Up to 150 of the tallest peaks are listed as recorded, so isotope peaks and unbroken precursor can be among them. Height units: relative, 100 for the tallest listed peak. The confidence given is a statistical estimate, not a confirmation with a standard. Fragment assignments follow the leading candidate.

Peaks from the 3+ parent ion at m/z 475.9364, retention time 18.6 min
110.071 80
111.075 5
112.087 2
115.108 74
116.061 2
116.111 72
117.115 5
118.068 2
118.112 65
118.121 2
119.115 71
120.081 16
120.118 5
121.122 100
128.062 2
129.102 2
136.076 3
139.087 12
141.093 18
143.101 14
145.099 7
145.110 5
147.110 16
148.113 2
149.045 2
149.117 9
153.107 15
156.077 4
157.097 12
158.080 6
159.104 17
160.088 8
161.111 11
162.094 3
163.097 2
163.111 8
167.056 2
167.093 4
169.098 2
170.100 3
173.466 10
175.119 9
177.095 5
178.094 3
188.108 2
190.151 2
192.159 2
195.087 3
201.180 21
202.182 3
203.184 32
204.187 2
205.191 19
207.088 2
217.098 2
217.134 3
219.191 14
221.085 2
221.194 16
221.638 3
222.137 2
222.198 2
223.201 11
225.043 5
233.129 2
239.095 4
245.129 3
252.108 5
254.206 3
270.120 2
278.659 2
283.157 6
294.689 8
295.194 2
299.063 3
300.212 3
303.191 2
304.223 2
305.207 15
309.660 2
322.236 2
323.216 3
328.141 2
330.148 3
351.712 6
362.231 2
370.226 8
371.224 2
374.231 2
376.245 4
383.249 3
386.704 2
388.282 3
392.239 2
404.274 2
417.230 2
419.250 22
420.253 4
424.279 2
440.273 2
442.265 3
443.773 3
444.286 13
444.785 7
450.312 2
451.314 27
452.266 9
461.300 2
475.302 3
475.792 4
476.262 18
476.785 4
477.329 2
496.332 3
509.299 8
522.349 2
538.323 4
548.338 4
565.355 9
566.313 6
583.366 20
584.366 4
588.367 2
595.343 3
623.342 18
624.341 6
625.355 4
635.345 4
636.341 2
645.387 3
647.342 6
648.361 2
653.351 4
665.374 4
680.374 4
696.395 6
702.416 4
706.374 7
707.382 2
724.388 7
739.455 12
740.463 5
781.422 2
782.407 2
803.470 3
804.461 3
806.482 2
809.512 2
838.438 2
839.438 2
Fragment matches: 451.31 (y1); 588.37 (y2); 294.69 (y2^2); 645.39 (y3); 702.42 (y4); 351.71 (y4^2); 419.25 (b1); 566.31 (b2); 653.35 (b3); 724.39 (b4); 781.42 (b5); 838.44 (b6); 635.35 (b3-H2O); 706.37 (b4-H2O); 538.32 (a2); 625.36 (a3); 696.40 (a4); 252.11 (internal GGH); 110.07 (Imm-H); 115.11 (reporter ion); 116.11 (reporter ion); 117.12 (reporter ion); 118.11 (reporter ion); 118.12 (reporter ion); 119.12 (reporter ion); 120.12 (reporter ion); 121.12 (reporter ion); 111.08 (Imm-H+i); 295.19 (y2^2+i); 420.25 (b1+i); 707.38 (b4-H2O+i); 839.44 (b6+i)
Proposed peptide: (itraq8)-NFSAGGHK(itraq8)
Posterior probability: 0.99
Modified residues: an iTRAQ 8-plex tag on the N-terminus and an iTRAQ 8-plex tag on K8
Formula: C49[13C]14H100N18[15N]2O17
Error: -7.8 ppm
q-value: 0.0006
Neutral mass: 1424.787 Da
Order taken from the database: none

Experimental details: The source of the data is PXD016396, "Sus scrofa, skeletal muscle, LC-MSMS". Sample organism: Sus scrofa domesticus. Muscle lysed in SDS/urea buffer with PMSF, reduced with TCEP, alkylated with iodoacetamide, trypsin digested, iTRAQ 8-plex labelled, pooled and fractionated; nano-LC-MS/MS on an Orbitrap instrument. Sample conditions: run type: fraction series; strain: Duroc x Landrace x Large White crossbred; material: longissimus dorsi skeletal muscle; multiplexed diets: control (1.31% lysine), lysine deficiency (0.83% lysine), lysine rescue, pooled reference; fraction: 14. The protease used was trypsin. The peptide ions were fragmented by HCD; the mass spectrometer was Orbitrap Fusion.